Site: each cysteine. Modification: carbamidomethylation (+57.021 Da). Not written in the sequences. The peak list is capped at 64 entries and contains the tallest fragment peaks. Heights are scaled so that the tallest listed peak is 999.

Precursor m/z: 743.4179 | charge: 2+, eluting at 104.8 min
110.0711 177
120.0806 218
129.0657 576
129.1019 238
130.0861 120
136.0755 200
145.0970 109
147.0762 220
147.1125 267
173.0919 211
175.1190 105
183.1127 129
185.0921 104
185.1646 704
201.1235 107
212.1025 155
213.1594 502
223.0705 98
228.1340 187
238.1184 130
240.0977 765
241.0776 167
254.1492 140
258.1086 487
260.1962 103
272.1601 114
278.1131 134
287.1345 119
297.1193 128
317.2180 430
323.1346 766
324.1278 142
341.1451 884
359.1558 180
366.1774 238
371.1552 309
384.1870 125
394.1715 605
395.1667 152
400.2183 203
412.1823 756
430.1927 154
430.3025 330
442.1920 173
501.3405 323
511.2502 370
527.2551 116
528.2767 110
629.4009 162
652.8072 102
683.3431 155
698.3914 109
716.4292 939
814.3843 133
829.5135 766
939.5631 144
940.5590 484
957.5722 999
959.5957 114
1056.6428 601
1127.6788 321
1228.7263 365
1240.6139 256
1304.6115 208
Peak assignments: 147.1125 y1+; 260.1962 y2+; 317.2180 y3+; 430.3025 y4+; 501.3405 y5+; 629.4009 y6+; 716.4292 y7+; 829.5135 y8+; 957.5722 y9+; 1056.6428 y10+; 1127.6788 y11+; 1228.7263 y12+; 258.1086 b2+; 359.1558 b3+; 430.1927 b4+; 129.1019 y1-H2O+; 130.0861 y1-NH3+; 939.5631 y9-H2O+; 240.0977 b2-H2O+; 341.1451 b3-H2O+; 412.1823 b4-H2O+; 511.2502 b5-H2O+; 145.0970 int. TA-CO; 173.0919 int. TA; 183.1127 int. IS-H2O; 201.1235 int. IS; 228.1340 int. VQ; 254.1492 int. TAV-H2O; 272.1601 int. TAV; 287.1345 int. SQA; 400.2183 int. QTAV
Match: EQTAVQISQALGLK
Probability correct: 0.99
PTMs: none
Theoretical neutral mass: 1484.8199 Da
Bonds covered: 12 of 13
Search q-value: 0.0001
Protein match: R86 (Serpinb9b, Q9DAV6)
Position in protein: 48-61
Organism: Mus musculus
Precursor neutral mass: 1484.821 Da
Residues the ladder does not order: E1-Q2

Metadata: Taxonomy: Mus musculus. For digestion, trypsin was used. The fragmentation method was HCD, and the measurements were made on Orbitrap Exploris 480.